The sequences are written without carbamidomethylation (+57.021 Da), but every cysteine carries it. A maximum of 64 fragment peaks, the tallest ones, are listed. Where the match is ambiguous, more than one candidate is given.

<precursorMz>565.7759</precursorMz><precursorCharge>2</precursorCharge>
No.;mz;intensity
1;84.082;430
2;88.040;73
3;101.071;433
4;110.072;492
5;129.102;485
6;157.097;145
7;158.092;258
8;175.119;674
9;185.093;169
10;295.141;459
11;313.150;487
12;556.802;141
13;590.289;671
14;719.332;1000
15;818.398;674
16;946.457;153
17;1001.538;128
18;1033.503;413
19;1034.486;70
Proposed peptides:
* PSQVEGEAASR | 99%
Formula: C45H75N15O19
Monoisotopic mass: 1129.5364 Da
Intensity explained: 75%
Backbone bonds with an ion: 6 of 10
Order not shown by the fragments: G6-S10
Fragment annotation: 101.071 [immonium Q], 157.097 [a2], 158.092 [y1-17], 175.119 [y1], 185.093 [b2], 295.141 [b3-18], 313.150 [b3], 590.289 [y6], 719.332 [y7], 818.398 [y8], 946.457 [y9], 1033.503 [y10]

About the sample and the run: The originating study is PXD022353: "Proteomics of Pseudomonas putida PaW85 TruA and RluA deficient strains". The sample derives from Pseudomonas putida KT2440. Conditions of this sample: strain: PaW85 (KT2440 isogenic); material: whole cells; genotype: wild type; medium: M9 glucose + casamino acids; time: mid-log phase. Protease for the digest: trypsin. What were the spectra measured on? LTQ Orbitrap XL.